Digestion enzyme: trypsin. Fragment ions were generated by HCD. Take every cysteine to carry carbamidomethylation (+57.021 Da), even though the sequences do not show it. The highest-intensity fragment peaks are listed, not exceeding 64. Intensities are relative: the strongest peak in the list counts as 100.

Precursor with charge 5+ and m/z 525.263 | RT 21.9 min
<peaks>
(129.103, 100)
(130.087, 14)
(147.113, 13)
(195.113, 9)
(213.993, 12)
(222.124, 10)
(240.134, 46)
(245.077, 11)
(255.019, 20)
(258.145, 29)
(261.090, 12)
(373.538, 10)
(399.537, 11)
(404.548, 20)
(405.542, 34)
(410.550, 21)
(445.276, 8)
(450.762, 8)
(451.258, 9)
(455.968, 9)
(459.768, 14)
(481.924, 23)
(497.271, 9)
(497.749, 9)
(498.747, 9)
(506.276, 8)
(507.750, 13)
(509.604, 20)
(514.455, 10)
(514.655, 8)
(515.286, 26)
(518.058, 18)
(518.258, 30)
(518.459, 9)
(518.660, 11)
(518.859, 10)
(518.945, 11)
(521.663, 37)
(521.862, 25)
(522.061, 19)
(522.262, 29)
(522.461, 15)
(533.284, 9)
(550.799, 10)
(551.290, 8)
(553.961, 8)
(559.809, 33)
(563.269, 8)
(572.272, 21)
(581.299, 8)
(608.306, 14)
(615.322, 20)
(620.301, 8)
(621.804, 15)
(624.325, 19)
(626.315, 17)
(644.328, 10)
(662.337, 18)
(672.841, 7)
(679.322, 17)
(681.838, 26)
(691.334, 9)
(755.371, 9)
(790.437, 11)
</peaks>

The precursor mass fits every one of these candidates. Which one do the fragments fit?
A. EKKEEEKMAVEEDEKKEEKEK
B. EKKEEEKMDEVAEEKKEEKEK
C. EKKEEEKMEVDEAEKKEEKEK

Answer: C

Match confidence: near certain
Identified fragments: 129.103: y1-H2O, 240.134: b2-H2O, 521.663: parent-H2O 5+, 559.809: y9 2+, 522.262: parent-NH3 5+ 2nd isotope, 258.145: b2, 681.838: y11 2+, 515.286: b4, 521.862: parent-NH3 5+, 572.272: b9-H2O 2+, 615.322: y10-H2O 2+, 522.061: parent-NH3 5+ isotope, 624.325: y10 2+, 662.337: y5, 679.322: b11-H2O 2+, 626.315: b5-H2O, 522.461: parent-NH3 5+ 3rd isotope, 621.804: b10-H2O 2+, 459.768: y7 2+, 130.087: y1-NH3, 147.113: y1, 507.750: b8-H2O 2+, 261.090: internal-ME, 790.437: y6, 245.077: internal-DE, 644.328: b5, 373.538: y9 3+, 550.799: y9-H2O 2+, 451.258: y7-NH3 2+, 533.284: y4, 755.371: b6-H2O, 497.271: b4-H2O, 551.290: y9-NH3 2+, 450.762: y7-H2O 2+, 672.841: y11-H2O 2+